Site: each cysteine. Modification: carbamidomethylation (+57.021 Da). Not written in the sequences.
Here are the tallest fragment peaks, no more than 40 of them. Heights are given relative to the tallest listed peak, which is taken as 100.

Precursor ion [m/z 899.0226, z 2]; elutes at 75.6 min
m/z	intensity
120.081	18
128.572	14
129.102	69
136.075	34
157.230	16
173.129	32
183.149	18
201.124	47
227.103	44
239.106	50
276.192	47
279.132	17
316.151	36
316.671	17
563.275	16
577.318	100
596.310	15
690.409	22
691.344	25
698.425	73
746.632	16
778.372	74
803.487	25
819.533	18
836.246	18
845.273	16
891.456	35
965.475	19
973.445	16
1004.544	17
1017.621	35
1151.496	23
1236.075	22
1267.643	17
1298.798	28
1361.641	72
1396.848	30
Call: LSSNPPLATILIPPHAR
Estimated probability: 0.99
PTMs: none
Theoretical neutral mass: 1796.0309 Da
Error: -0.1 ppm
Backbone bonds with an ion: 8 of 16
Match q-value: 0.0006
Source protein: Glycogen synthase kinase-3 beta (GSK3B, P49841)
Location: 367-383
Observed mass: 1796.031 Da
Order taken from the database: L1-S2, S3-N4, L7-A8, T9-I10, P13-R17
Ions assigned: 173.129 a2, 201.124 b2, 577.318 y5, 596.310 b6, 690.409 y6, 698.425 y13++, 803.487 y7, 1017.621 y9, 1298.798 y12, 1396.848 b14-H2O

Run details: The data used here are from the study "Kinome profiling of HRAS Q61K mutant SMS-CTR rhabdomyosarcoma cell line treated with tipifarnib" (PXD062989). Taxon: Homo sapiens. The peptides come from proteins digested with trypsin. MS/MS on Q Exactive HF, fragmentation by HCD.